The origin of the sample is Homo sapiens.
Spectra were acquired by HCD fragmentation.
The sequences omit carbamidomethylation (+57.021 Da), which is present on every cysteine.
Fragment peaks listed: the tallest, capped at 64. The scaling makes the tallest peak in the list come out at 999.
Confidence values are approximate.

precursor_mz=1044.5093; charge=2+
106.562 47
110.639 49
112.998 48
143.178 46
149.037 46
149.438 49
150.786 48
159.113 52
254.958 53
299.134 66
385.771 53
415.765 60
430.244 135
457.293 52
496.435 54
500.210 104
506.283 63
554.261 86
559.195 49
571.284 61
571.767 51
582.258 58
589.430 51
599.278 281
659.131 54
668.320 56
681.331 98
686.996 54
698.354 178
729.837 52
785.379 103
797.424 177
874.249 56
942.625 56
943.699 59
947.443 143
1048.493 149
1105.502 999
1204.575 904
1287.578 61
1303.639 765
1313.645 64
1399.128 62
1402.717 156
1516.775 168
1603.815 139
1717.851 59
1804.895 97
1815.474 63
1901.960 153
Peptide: SVPSNSNVVVGTTNACAPSAR - confident, 99%
Chemical formula: C84H142N28O32S
Theoretical neutral mass: 2087.0066 Da
Precursor mass error: -1.2 ppm
Backbone bonds with an ion: 12 of 20
Species: Homo sapiens
Precursor neutral mass: 2087.004 Da
Assignments: a2 at 159.113; y4 at 430.244; internal-PSNSN at 500.210; b6-H2O at 554.261; b8 at 785.379; y9 at 947.443; y10 at 1048.493; y11 at 1105.502; y12 at 1204.575; y13 at 1303.639; y14 at 1402.717; y15 at 1516.775; y16 at 1603.815; y17 at 1717.851; y18 at 1804.895; y19 at 1901.960